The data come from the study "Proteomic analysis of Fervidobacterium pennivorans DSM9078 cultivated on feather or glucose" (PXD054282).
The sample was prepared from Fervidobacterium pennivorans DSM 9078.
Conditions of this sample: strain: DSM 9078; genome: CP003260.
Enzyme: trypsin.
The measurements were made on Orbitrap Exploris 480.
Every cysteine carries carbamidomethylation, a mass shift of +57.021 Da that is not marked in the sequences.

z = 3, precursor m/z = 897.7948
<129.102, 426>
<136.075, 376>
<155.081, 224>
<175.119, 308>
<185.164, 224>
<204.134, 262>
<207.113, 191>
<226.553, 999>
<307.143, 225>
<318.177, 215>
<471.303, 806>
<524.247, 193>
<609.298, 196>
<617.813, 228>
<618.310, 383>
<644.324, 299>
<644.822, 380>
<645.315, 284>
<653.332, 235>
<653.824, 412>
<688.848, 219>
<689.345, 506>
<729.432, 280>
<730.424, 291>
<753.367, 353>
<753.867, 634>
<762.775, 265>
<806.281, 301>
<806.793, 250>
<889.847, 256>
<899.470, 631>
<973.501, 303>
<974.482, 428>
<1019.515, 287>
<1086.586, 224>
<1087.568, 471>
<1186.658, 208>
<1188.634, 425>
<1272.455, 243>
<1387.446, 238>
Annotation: 129.102 y1-H2O, 185.164 a2, 307.143 y2, 609.298 b11-H2O²⁺, 618.310 b11²⁺, 644.822 b12-H2O²⁺, 645.315 b12-NH3²⁺, 653.824 b12²⁺, 689.345 b13²⁺, 729.432 y6, 753.867 b14²⁺, 973.501 y8, 1086.586 y9
Call: VIHSRPDIN[+0.9840]DSAAEVLDEPILVCK 35%